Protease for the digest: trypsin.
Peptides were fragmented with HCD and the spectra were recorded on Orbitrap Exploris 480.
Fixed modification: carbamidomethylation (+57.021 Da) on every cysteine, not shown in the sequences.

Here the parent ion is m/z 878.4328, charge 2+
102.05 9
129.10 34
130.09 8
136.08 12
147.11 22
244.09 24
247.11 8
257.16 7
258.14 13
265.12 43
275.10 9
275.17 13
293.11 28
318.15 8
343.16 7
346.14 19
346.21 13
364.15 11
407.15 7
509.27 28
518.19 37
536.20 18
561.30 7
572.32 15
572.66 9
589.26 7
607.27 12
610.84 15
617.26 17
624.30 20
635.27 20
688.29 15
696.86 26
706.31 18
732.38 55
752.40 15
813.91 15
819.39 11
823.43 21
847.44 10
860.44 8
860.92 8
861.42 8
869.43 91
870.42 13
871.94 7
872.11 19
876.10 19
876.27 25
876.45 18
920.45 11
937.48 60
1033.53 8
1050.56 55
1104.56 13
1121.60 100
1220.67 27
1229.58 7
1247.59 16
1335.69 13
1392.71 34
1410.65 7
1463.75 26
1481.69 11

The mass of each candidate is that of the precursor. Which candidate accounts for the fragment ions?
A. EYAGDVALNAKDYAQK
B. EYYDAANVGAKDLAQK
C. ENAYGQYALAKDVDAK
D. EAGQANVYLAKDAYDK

Choice A, EYAGDVALNAKDYAQK. Counting the matched b and y ions gives 28 for A, 9 for B, 3 for C and 2 for D.

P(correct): 99%
Assignments: 102.05: a1, 129.10: y1-H2O, 130.09: y1-NH3, 136.08: imm Y, 147.11: y1, 244.09: int. AGD, 257.16: y2-H2O, 258.14: y2-NH3, 265.12: a2, 275.10: b2-H2O, 275.17: y2, 293.11: b2, 343.16: int. AGDV, 346.14: b3-H2O, 346.21: y3, 364.15: b3, 407.15: int. YAGD, 509.27: y4, 518.19: b5-H2O, 536.20: b5, 561.30: y10(2+), 607.27: y5-NH3, 610.84: y11(2+), 617.26: b6-H2O, 624.30: y5, 635.27: b6, 688.29: b7-H2O, 696.86: y13(2+), 706.31: b7, 732.38: y14(2+), 752.40: y6, 813.91: y15(2+), 819.39: b8, 823.43: y7, 869.43: prec-H2O(2+), 920.45: y8-NH3, 937.48: y8, 1033.53: y9-NH3, 1050.56: y9, 1104.56: y10-NH3, 1121.60: y10, 1220.67: y11, 1229.58: b12-H2O, 1247.59: b12, 1335.69: y12, 1392.71: y13, 1410.65: b13, 1463.75: y14, 1481.69: b14